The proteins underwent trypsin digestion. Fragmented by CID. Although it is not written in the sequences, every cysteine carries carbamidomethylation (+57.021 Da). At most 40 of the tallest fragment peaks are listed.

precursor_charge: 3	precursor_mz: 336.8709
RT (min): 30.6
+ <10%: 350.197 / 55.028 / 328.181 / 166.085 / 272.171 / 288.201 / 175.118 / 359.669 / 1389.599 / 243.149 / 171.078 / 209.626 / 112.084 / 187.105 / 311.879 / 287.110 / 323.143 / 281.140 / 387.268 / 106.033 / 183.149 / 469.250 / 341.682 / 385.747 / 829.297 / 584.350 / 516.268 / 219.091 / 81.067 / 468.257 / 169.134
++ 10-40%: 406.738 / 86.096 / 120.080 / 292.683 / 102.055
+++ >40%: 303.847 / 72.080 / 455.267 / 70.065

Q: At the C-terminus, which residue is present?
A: Arginine (R).

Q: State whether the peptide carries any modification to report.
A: None.

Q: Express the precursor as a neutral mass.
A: M = (m/z − 1.00728) × 3 = 1007.591 Da.

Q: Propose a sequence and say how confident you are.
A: VPIDVGRPR
Assignment confidence: 99%

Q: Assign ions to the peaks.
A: immonium P 70.065, immonium V 72.080, immonium L/I 86.096, a2 169.134, y1 175.118, y4 2+ 243.149, y2 272.171, y5 2+ 292.683, y8 3+ 303.847, y6-NH3 2+ 341.682, y6 2+ 350.197, y7 2+ 406.738, y8 2+ 455.267